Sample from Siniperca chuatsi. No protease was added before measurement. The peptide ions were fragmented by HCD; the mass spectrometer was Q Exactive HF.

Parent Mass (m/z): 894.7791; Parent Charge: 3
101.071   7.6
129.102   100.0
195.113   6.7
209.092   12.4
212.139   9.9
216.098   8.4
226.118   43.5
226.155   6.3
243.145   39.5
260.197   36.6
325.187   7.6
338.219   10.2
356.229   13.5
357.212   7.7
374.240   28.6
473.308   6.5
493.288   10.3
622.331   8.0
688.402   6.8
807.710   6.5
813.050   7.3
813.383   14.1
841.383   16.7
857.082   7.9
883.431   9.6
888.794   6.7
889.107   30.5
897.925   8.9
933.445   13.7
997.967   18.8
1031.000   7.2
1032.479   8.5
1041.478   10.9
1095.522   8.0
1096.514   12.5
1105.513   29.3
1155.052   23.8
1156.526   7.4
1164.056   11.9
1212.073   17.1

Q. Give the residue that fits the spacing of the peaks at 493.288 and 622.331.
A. Spacing 129.043 -> glutamate (E), residue mass 129.043.

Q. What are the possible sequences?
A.
#1 KVQHEMEEAQERADIAESQVNKL - 99%

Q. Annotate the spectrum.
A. imm Q = 101.071; internal SQ = 216.098; internal NK = 243.145; y2+ = 260.197; b3-H2O+ = 338.219; b3+ = 356.229; y3-NH3+ = 357.212; y3+ = 374.240; y4+ = 473.308; b4+ = 493.288; b5+ = 622.331; y6+ = 688.402; b14++ = 841.383; p-NH3+++ = 889.107; b15++ = 897.925; b16++ = 933.445; b17++ = 997.967; y18++ = 1031.000; b18-H2O++ = 1032.479; b18++ = 1041.478; y19++ = 1095.522; b19-H2O++ = 1096.514; b19++ = 1105.513; b20++ = 1155.052; y20++ = 1164.056; b21++ = 1212.073